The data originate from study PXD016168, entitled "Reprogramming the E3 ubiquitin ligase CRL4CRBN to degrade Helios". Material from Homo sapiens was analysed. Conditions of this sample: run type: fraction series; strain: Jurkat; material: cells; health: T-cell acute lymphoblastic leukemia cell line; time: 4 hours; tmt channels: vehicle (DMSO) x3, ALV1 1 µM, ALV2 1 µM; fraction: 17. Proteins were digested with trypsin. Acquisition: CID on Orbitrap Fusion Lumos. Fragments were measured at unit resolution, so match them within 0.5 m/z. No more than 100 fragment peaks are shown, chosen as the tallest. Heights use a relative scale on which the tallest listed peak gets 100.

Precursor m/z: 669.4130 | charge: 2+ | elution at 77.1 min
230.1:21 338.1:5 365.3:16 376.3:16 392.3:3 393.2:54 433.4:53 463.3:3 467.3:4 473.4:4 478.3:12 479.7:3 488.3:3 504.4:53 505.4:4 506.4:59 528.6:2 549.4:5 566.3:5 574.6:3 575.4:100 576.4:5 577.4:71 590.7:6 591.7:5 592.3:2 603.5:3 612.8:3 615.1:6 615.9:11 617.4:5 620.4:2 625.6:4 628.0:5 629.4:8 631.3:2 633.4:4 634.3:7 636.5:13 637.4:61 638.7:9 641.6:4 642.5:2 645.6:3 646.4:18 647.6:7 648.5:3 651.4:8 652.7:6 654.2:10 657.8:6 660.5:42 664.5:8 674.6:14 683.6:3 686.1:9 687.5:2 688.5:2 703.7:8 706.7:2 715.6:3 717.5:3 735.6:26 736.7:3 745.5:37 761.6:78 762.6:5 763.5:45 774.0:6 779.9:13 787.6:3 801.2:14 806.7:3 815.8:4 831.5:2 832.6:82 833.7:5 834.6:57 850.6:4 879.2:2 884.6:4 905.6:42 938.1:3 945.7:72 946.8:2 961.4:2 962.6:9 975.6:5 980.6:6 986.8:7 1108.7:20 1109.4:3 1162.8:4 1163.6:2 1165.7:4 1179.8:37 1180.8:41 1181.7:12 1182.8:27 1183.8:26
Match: [+229.1629]-YLASVAAGK[+229.1629], high
Formula: C56[13C]8H106N12[15N]2O16
Precursor mass error: -0.4 ppm
Matched intensity: 63%
Cleavages seen: 8 of 8
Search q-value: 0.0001
From protein: DNA topoisomerase 2-binding protein 1 (TOPBP1, Q92547)
Position in protein: 1318-1326
Protein's organism: Homo sapiens
Neutral mass: 1336.811 Da
Residues whose order the peaks leave open: none
Identified fragments:
| m/z | ion |
|---|---|
| 575.4 | y4 |
| 832.6 | y7 |
| 761.6 | y6 |
| 945.7 | y8 |
| 577.4 | b3 |
| 506.4 | b2 |
| 834.6 | b6 |
| 393.2 | b1 |
| 504.4 | y3 |
| 433.4 | y2 |
| 763.5 | b5 |
| 660.5 | precursor-18^2 |
| 905.6 | b7 |
| 745.5 | b5-18 |
| 646.4 | b4-18 |
| 376.3 | y1 |
| 365.3 | a1 |
| 674.6 | y5 |
| 478.3 | a2 |
| 962.6 | b8 |
| 664.5 | b4 |
| 647.6 | b4-18 iso1 |
| 549.4 | a3 |
| 576.4 | y4 iso1 |
| 833.7 | y7 iso1 |
| 762.6 | y6 iso1 |
| 505.4 | y3 iso1 |
| 488.3 | b2-18 |
| 946.8 | y8 iso1 |